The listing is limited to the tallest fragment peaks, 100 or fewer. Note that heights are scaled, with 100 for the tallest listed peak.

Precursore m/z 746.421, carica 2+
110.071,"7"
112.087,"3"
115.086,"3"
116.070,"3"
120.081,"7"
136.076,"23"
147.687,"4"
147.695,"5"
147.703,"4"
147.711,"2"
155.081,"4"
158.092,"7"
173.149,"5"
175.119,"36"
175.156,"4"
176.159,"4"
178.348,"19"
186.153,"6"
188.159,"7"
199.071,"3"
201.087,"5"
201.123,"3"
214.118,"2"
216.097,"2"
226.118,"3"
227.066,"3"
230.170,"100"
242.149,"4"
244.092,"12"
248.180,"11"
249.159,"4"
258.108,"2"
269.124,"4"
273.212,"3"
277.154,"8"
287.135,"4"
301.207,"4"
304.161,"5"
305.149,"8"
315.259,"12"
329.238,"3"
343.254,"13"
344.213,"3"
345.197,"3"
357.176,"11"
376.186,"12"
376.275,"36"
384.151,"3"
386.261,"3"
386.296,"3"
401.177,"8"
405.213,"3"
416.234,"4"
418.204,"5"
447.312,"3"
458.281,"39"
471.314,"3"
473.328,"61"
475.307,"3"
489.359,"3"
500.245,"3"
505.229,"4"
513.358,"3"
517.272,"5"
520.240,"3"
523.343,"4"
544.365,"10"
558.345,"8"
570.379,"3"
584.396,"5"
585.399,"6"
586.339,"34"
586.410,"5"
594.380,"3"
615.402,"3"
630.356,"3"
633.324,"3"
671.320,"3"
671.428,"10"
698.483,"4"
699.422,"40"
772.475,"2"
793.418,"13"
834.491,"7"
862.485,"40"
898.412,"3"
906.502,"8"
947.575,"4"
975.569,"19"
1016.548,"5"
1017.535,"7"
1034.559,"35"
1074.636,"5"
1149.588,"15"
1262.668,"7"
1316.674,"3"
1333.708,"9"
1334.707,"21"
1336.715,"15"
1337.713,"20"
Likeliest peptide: (+229.16)-LDQIYLVNER
Estimated confidence: 0.99
Competing matches: none
Modified residues: a TMT 6/10/11-plex tag on the N-terminus | Calculated monoisotopic mass: 1490.8296 Da | Backbone bonds with an ion: 9 of 9 | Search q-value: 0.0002 | Protein match: E1A-binding protein p400 (EP400, Q96L91) | Position in protein: 1750-1759 | Order not shown by the fragments: none
Explained peaks:
y1: 175.119
y2: 304.161
y3: 418.204
y4: 517.272
y5: 630.356
y6: 793.418
y7: 906.502
y8: 1034.559
y9: 1149.588
b1: 343.254
b2: 458.281
b3: 586.339
b4: 699.422
b5: 862.485
b6: 975.569
b7: 1074.636
y1-NH3: 158.092
y2-NH3: 287.135
y3-NH3: 401.177
y4-NH3: 500.245
y8-H2O: 1016.548
y8-NH3: 1017.535
a1: 315.259
a3: 558.345
a4: 671.428
a5: 834.491
a6: 947.575
internal-VN: 214.118
internal-DQ-CO: 216.097
internal-QI: 242.149
internal-DQ: 244.092
internal-IY-CO: 249.159
internal-IY: 277.154
internal-DQI: 357.176
internal-QIY: 405.213
internal-DQIY: 520.240
R-NH3 immonium: 112.087
Y immonium: 136.076
whole tag: 230.170

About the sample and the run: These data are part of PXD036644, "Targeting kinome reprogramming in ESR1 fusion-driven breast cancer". The study's record names Homo sapiens and Mus musculus. Sample conditions: material: patient-derived xenograft tumor; clinical group: ER-positive breast cancer; fraction: 05. The peptides come from proteins digested with trypsin. Mass spectrometer LTQ Orbitrap, fragmentation HCD.